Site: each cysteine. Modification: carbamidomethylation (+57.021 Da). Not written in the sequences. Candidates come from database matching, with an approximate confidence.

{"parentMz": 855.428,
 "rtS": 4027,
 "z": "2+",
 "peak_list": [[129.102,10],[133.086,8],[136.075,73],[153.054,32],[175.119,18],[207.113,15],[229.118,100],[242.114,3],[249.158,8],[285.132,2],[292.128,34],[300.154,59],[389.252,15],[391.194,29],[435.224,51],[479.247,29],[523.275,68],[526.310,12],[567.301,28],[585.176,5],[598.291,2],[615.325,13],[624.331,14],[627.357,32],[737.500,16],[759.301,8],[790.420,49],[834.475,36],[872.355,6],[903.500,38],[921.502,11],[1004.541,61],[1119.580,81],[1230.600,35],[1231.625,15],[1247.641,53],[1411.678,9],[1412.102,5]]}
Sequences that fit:
1. IDAYQDTLYTHTLR | 99%
Cleavages seen: 10 of 13
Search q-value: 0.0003
Observed mass: 1708.841 Da
Annotation:
  136.075 Y immonium
  175.119 y1
  229.118 b2
  292.128 int YQ
  300.154 b3
  389.252 y3
  479.247 int TLYT
  526.310 y4
  627.357 y5
  790.420 y6
  903.500 y7
  1119.580 y9
  1230.600 y10-NH3
  1247.641 y10

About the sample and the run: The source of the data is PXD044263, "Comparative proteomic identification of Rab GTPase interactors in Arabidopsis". Species: Arabidopsis thaliana. Sample details: strain: Col-0; material: roots; treatment: naphthyl acetic acid; dose: 5 µM; time: 3 days after treatment (17 days growth); medium: 0.3x Murashige and Skoog, 1% sucrose, liquid; extract: anti-GFP co-immunoprecipitation of crosslinked microsomes. Digestion protease: trypsin. Which instrument? Q Exactive.